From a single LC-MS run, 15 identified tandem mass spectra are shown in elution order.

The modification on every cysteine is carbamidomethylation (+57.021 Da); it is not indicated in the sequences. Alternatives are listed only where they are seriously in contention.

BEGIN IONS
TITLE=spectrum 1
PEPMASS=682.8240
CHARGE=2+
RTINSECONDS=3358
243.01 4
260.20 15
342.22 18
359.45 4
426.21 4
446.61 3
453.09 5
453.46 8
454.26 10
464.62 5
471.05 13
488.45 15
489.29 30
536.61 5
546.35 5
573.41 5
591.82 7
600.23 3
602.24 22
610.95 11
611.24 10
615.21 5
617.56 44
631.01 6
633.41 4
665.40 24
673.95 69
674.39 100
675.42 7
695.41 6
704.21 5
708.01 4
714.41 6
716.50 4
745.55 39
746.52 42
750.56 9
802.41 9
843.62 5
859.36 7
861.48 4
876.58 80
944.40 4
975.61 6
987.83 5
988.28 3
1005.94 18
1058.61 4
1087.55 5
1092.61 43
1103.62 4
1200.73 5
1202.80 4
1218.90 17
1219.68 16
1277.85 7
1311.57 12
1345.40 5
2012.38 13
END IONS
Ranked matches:
1. SGQSEMQEEVLK, probability 99%
Formula: C55H93N15O23S; Observed mass: 1363.633 Da
Identified fragments:
- 260.20: y2
- 342.22: b4-H2O
- 359.45: y3
- 488.45: y4
- 489.29: b5
- 602.24: b6-H2O or y10-H2O++
- 610.95: y10++
- 617.56: y5
- 673.95: precursor-H2O++
- 745.55: y6
- 859.36: b8-H2O
- 876.58: y7
- 1087.55: b10-H2O
- 1092.61: y9
- 1200.73: b11-H2O
- 1202.80: y10-H2O
- 1218.90: b11
- 1277.85: y11

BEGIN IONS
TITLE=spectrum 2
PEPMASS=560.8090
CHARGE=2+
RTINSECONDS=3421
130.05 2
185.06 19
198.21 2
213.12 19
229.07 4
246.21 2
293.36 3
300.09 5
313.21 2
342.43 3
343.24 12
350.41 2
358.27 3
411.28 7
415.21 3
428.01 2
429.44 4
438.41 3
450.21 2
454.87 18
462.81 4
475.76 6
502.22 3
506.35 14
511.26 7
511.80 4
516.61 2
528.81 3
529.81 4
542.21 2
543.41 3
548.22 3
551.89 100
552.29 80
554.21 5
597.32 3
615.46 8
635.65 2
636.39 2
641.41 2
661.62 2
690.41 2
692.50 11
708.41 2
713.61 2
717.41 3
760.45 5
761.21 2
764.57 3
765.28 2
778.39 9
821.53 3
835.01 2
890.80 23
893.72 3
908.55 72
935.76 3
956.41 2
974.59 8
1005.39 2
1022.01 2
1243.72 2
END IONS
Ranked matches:
1. VLSEGEYPVK, probability 99%
Formula: C51H81N11O17; Observed mass: 1119.603 Da
Identified fragments:
- 185.06: a2
- 213.12: b2
- 246.21: y2
- 300.09: b3
- 343.24: y3
- 429.44: b4
- 454.87: y8++
- 506.35: y4
- 551.89: precursor-H2O++
- 597.32: b6-H2O
- 615.46: b6
- 692.50: y6
- 760.45: b7-H2O
- 778.39: b7
- 821.53: y7
- 908.55: y8
- 974.59: b9

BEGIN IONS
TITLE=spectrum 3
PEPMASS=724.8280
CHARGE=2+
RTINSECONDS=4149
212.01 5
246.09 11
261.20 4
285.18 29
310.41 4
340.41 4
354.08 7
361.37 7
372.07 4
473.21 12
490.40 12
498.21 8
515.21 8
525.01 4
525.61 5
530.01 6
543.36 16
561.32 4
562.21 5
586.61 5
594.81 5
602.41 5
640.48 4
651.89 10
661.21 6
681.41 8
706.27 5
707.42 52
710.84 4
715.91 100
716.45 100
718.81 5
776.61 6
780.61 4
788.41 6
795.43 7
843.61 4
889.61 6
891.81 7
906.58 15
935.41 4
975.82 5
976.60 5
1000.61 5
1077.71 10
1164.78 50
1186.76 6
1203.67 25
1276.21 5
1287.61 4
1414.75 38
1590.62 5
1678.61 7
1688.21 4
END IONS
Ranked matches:
1. FHSGNPFTAEDVK, probability 99%
Formula: C65H93N17O21; Observed mass: 1447.641 Da
Identified fragments:
- 285.18: b2
- 361.37: y3
- 490.40: y4
- 543.36: b5
- 561.32: y5
- 602.41: b11++
- 640.48: b6
- 715.91: precursor-H2O++
- 889.61: y8-NH3
- 906.58: y8
- 1077.71: y10
- 1164.78: y11
- 1186.76: b11-NH3
- 1203.67: b11

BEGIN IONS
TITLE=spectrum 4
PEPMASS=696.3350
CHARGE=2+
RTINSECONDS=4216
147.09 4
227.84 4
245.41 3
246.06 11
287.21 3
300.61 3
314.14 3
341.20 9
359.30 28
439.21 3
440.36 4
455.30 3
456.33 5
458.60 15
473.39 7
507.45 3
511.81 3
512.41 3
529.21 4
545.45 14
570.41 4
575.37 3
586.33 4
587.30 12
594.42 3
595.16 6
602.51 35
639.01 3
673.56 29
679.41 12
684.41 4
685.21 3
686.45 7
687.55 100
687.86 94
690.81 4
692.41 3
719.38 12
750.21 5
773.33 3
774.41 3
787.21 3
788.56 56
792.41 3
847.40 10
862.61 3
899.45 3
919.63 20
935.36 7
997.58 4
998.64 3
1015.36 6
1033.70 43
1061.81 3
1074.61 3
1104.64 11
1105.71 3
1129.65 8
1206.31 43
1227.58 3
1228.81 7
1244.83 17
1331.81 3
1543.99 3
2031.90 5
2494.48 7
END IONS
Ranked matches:
1. ADTANMDAGSVIVK, probability 99%
Formula: C57H98N16O22S; Observed mass: 1390.655 Da
Identified fragments:
- 147.09: y1
- 341.20: b4-H2O
- 359.30: b4 or y3
- 440.36: y4-H2O
- 455.30: b5-H2O
- 456.33: b5-NH3
- 458.60: y4
- 473.39: b5
- 545.45: y5
- 586.33: b6-H2O
- 587.30: b6-NH3
- 594.42: y12-H2O++
- 602.51: y6
- 673.56: y7
- 687.55: precursor-H2O++
- 719.38: b7
- 773.33: b8-NH3
- 788.56: y8
- 847.40: b9
- 919.63: y9
- 1033.70: y10
- 1104.64: y11
- 1105.71: y11 iso1
- 1129.65: b12-NH3
- 1227.58: b13-H2O
- 1228.81: b13-NH3

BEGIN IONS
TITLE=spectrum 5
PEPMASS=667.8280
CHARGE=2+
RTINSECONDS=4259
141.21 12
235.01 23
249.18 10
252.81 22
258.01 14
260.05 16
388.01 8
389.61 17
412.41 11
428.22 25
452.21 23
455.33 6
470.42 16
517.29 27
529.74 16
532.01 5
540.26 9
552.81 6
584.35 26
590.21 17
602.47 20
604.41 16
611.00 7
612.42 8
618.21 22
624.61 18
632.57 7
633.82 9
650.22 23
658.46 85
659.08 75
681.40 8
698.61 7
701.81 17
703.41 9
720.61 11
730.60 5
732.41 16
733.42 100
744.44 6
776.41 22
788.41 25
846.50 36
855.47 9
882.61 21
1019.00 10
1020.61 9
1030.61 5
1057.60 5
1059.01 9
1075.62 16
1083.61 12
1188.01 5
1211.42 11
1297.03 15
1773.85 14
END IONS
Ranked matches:
1. VCGTAITDELQK, probability 99%
Formula: C55H95N15O21S; Observed mass: 1333.641 Da
Identified fragments:
- 260.05: b2
- 517.29: y4
- 584.35: b6-H2O
- 602.47: b6
- 618.21: y11++
- 658.46: precursor-H2O++
- 703.41: b7
- 733.42: y6
- 846.50: y7
- 1057.60: y10-H2O
- 1075.62: y10

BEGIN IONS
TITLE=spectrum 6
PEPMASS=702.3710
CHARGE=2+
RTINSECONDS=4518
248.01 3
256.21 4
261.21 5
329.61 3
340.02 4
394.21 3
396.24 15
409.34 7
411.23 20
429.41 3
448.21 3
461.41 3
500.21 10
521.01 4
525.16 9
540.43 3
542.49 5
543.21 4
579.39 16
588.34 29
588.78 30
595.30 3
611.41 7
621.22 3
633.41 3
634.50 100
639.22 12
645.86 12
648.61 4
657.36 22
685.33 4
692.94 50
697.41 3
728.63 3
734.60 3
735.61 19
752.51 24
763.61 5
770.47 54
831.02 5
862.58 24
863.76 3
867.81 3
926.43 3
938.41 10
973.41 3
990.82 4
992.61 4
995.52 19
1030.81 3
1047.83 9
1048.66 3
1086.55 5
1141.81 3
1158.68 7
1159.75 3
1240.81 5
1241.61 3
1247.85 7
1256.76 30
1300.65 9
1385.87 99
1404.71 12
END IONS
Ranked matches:
1. LDQGQDLPQYVK, probability 99%
Formula: C62H98N16O21; Observed mass: 1402.727 Da
Identified fragments:
- 396.24: b4-H2O
- 409.34: y3
- 542.49: b5
- 579.39: y10-H2O++
- 588.78: y10++
- 634.50: y5
- 639.22: b6-H2O
- 645.86: y11++
- 657.36: b6
- 692.94: precursor-H2O++
- 752.51: b7-H2O
- 770.47: b7
- 862.58: y7
- 863.76: y7 iso1
- 995.52: b9
- 1047.83: y9
- 1048.66: y9 iso1
- 1240.81: b11-NH3
- 1241.61: b11-NH3 iso1

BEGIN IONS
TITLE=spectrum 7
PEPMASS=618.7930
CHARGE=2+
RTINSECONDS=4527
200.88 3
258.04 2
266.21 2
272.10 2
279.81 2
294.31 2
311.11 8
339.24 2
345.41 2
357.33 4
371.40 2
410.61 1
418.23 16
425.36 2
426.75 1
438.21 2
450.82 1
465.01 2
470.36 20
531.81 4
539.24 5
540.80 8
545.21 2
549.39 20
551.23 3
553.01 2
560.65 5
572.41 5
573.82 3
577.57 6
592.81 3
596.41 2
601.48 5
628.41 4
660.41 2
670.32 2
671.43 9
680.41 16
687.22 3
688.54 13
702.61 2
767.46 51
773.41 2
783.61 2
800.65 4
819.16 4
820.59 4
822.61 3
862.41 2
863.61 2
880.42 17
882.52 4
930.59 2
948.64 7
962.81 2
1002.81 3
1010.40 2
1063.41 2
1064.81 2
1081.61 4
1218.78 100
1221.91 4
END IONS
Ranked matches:
1. VGAELSMMENR, probability 99%
Formula: C49H85N15O18S2; Observed mass: 1235.571 Da
Identified fragments:
- 357.33: b4
- 418.23: y3
- 470.36: b5
- 549.39: y4
- 671.43: b7-NH3
- 680.41: y5
- 688.54: b7
- 767.46: y6
- 862.41: y7-H2O
- 880.42: y7
- 930.59: b9-H2O
- 948.64: b9

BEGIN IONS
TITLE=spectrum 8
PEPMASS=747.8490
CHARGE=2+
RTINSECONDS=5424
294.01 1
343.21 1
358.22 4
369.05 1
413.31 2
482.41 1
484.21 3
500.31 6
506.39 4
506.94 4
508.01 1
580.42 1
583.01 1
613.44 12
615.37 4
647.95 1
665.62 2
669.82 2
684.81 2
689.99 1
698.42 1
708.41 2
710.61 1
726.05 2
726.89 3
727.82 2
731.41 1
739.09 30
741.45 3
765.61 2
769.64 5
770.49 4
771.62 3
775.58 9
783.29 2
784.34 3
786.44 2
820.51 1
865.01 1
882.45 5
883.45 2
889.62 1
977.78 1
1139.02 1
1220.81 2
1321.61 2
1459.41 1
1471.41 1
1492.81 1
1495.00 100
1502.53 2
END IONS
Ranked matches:
1. [Gln->pyro-Glu]-QEQDELGVLSHTR, probability 99%
Formula: C62H99N19O24; Observed mass: 1493.683 Da
Identified fragments:
- 484.21: b4
- 500.31: y4
- 506.39: y9++
- 613.44: y5
- 739.09: precursor-H2O++
- 769.64: y7
- 783.29: b7

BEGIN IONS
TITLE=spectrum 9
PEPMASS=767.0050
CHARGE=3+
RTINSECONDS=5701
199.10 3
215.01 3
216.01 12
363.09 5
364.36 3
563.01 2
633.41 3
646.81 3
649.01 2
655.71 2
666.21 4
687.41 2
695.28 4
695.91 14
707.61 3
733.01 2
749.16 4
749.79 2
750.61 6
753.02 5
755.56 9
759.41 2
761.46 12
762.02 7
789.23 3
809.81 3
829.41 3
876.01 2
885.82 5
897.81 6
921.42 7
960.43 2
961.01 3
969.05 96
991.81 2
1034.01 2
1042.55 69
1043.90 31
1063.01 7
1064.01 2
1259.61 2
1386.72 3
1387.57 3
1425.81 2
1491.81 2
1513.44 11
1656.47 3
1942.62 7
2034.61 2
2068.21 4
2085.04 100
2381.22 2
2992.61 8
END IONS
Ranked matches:
1. SQFPALTEEEKEDEDNFDR, probability 90%
Formula: C97H143N25O40; Observed mass: 2297.993 Da
Identified fragments:
- 199.10: b2-NH3
- 216.01: b2
- 363.09: b3
- 666.21: y5
- 753.02: b13++
- 876.01: y14-H2O++
- 969.05: y16++
- 1042.55: y17++
- 1063.01: b18++

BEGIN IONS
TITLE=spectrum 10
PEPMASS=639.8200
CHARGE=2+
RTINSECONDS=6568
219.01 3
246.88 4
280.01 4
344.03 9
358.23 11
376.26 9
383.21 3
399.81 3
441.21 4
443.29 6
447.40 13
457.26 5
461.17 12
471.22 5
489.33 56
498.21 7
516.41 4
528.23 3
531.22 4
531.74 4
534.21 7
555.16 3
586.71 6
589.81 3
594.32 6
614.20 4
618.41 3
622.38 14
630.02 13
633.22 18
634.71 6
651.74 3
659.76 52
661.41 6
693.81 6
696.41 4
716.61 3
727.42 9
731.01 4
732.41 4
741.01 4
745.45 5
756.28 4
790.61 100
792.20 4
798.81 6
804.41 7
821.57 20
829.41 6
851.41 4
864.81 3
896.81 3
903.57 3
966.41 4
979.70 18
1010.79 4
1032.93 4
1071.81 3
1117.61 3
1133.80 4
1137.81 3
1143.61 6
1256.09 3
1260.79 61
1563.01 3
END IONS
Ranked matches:
1. MDEIPVFNSVK, probability 99%
Formula: C57H91N13O18S; Observed mass: 1277.625 Da
Identified fragments:
- 358.23: b3-H2O
- 376.26: b3
- 447.40: y4
- 471.22: b4-H2O
- 489.33: b4
- 790.61: y7
- 903.57: y8

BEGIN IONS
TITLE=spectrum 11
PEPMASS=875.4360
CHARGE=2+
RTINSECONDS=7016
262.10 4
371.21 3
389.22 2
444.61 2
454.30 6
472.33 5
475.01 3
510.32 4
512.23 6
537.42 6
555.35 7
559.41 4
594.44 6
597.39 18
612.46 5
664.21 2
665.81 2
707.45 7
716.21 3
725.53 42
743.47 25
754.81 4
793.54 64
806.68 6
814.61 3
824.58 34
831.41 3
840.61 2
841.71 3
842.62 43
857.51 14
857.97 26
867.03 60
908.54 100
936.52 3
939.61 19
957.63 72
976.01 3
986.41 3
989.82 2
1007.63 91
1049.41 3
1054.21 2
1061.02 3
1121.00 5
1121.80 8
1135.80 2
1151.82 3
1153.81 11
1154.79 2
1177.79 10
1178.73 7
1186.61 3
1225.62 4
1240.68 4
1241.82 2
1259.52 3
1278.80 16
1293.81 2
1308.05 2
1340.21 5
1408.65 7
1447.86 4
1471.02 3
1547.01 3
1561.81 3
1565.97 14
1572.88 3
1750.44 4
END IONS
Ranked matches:
1. LAGTETGIVDPVSTFSR, probability 99%
Formula: C76H124N20O27; Observed mass: 1748.857 Da
Identified fragments:
- 454.30: b5-H2O
- 472.33: b5
- 510.32: y4
- 555.35: b6-H2O
- 597.39: y5
- 612.46: b7-H2O
- 725.53: b8-H2O
- 743.47: b8
- 793.54: y7
- 814.61: a9
- 824.58: b9-H2O
- 842.62: b9
- 908.54: y8
- 939.61: b10-H2O
- 957.63: b10
- 1007.63: y9
- 1135.80: b12-H2O
- 1153.81: b12
- 1154.79: b12 iso1
- 1177.79: y11
- 1178.73: y11 iso1
- 1240.68: b13
- 1241.82: b13 iso1
- 1278.80: y12
- 1471.02: b15-H2O
- 1565.97: y15

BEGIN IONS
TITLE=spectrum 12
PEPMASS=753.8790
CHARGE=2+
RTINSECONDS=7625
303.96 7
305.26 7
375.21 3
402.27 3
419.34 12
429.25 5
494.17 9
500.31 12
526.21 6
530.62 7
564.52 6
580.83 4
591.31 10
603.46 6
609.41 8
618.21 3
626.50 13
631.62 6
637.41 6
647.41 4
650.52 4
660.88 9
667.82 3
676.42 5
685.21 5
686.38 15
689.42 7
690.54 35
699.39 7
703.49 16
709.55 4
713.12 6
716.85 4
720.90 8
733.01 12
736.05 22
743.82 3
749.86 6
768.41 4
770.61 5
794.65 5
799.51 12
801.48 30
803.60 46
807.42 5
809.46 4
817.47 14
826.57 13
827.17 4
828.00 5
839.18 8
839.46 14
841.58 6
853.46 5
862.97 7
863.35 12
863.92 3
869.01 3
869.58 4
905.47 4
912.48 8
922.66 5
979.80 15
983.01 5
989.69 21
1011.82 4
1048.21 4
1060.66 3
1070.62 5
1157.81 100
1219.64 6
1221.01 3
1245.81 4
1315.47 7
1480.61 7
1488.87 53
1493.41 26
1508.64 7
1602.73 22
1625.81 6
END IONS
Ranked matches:
1. EGYPAWLSIANTGK, probability 99%
Formula: C69H103N17O21; Observed mass: 1505.743 Da
Identified fragments:
- 305.26: y3
- 419.34: y4
- 429.25: b4-H2O
- 500.31: b5-H2O
- 603.46: y6
- 660.88: y12++
- 676.42: a6
- 686.38: b6-H2O
- 690.54: y7
- 799.51: b7-H2O
- 803.60: y8
- 817.47: b7
- 989.69: y9
- 1070.62: b10-H2O
- 1157.81: y11

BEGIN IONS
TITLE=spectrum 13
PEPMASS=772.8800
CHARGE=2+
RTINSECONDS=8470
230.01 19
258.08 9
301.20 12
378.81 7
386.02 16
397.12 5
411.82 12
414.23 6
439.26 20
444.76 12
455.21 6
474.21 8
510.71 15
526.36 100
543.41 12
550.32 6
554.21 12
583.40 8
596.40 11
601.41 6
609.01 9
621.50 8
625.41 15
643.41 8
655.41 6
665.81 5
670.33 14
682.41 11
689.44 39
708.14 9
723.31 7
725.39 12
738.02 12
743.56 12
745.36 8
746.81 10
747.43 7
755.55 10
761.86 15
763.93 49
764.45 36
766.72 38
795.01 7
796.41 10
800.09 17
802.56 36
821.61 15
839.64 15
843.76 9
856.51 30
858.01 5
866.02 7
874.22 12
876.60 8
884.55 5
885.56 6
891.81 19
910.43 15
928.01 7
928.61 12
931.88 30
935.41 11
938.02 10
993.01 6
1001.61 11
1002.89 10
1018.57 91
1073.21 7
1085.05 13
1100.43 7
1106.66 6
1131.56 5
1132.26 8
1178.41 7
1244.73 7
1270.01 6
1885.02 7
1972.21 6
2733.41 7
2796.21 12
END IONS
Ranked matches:
1. DNALLSEIYSYEK, probability 99%
Formula: C69H105N15O25; Observed mass: 1543.745 Da
Identified fragments:
- 230.01: b2
- 301.20: b3
- 397.12: b4-NH3
- 414.23: b4
- 439.26: y3
- 526.36: y4
- 596.40: b6-H2O
- 689.44: y5
- 725.39: b7-H2O
- 743.56: b7
- 763.93: precursor-H2O++
- 802.56: y6
- 839.64: b8-NH3
- 856.51: b8
- 1001.61: b9-H2O
- 1018.57: y8
- 1106.66: b10
- 1131.56: y9
- 1244.73: y10

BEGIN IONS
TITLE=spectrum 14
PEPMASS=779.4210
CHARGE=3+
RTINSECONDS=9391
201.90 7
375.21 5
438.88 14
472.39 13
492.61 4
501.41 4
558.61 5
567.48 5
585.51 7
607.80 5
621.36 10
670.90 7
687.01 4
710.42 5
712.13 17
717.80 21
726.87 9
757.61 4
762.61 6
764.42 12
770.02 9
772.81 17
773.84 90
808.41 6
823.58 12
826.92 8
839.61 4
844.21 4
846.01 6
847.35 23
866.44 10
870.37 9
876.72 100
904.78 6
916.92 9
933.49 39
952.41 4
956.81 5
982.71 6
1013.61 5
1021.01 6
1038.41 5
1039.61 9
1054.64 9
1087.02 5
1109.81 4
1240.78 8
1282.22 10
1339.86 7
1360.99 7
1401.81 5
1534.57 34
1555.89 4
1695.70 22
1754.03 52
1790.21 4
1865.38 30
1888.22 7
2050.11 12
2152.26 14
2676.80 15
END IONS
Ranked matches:
1. ALTSVLGNQLVGEHDWIQDLK, probability 99%
Formula: C104H166N28O33; Observed mass: 2335.241 Da
Identified fragments:
- 375.21: y3
- 472.39: b5
- 567.48: b6-H2O
- 585.51: b6
- 710.42: b14++
- 712.13: y19-H2O+++
- 726.87: y12++
- 773.84: precursor-H2O+++
- 866.44: b9-H2O
- 876.72: y15++
- 982.71: y17++
- 1054.64: y8
- 1240.78: y10
- 1339.86: y11
- 1401.81: b14-H2O
- 1534.57: b15
- 2152.26: y19

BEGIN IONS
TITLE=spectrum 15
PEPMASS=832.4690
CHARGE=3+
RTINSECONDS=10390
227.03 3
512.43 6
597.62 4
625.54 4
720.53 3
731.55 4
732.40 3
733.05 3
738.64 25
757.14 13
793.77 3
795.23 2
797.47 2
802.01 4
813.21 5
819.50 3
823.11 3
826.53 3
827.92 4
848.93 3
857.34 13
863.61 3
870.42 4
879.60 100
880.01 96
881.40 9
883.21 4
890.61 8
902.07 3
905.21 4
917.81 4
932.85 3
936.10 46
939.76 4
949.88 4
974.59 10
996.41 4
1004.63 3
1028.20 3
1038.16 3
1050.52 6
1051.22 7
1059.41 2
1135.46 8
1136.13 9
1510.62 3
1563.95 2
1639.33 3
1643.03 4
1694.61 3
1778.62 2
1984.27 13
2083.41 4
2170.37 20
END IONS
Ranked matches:
1. ILVADLLPEDDIQKPVLAEYIK, probability 90%
Formula: C116H191N25O35; Observed mass: 2494.385 Da
Identified fragments:
- 512.43: b5
- 597.62: a6
- 625.54: b6
- 720.53: b7-H2O
- 738.64: b7
- 757.14: y20+++
- 795.23: y21+++
- 879.60: y15++
- 936.10: y16++
- 1028.20: b19-H2O++
- 1135.46: y20++
- 1563.95: b14
- 1984.27: y17
- 2170.37: y19

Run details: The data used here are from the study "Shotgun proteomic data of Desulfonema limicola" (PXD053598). The sample under study is from Desulfonema limicola str. Jadebusen. Proteogenomic study of substrate-dependent catabolic and regulatory networks in the sulfate-reducing family Desulfobacteraceae. This dataset covers shotgun proteomes (soluble fraction) of Desulfonema limicola grown anaerobically with different organic substrates, here butyrate and a fatty acid mix, in biological replicates. The sample: strain: Jadebusen; material: cells; extract: whole-cell urea/thiourea lysate, tryptic in-solution digest (shotgun). The enzyme used for digestion was trypsin. The data come from Bruker Daltonics amaZon series. Low-resolution MS/MS; allow 0.5 m/z on fragment masses.